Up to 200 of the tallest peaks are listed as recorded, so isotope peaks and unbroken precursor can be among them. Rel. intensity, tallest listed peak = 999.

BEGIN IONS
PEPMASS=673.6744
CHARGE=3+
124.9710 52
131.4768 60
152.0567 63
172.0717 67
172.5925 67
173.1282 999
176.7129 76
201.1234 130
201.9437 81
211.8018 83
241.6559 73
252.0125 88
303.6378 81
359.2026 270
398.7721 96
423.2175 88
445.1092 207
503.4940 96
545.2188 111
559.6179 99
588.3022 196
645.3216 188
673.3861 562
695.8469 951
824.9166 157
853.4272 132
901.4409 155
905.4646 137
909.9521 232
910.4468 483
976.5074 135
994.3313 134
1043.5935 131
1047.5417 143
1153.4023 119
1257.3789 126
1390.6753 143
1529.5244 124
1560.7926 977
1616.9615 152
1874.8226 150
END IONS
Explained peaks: NG internal at 172.0717 | a2 at 173.1282 | b2 at 201.1234 | y3 at 359.2026 | y12++ at 588.3022 | y13++ at 645.3216 | y14++ at 695.8469 | b10 at 901.4409 | y8 at 905.4646 | y19++ at 909.9521 | y19++ isotope at 910.4468 | y9 at 976.5074 | y10 at 1047.5417 | y14 at 1390.6753 | y16 at 1560.7926
Putative peptide: SINGSGITNGAAAETTSKPSR (secure)
Modified residues: none; Theoretical neutral mass: 2018.0029 Da; Error: -0.7 ppm; Cleavages seen: 10 of 20; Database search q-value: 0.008

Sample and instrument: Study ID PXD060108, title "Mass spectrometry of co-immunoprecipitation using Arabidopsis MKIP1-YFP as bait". Material from Arabidopsis thaliana was analysed. Co-immunoprecipitation with anti-YFP beads coupled to shotgun proteomics was used to identify proteins bound to the plastid protein MKIP1 in Arabidopsis lines expressing MKIP1-YFP, with untransformed wild-type (Col-0) plants as controls. Three independent experiments with multiple replicate plants were analysed separately. Sample details: strain: Col-0; extract: anti-YFP co-immunoprecipitate. Digested with trypsin. Spectra were acquired on Q Exactive. The peak lists were processed by MaxQuant, which moves fragments of known charge to their 1+ m/z.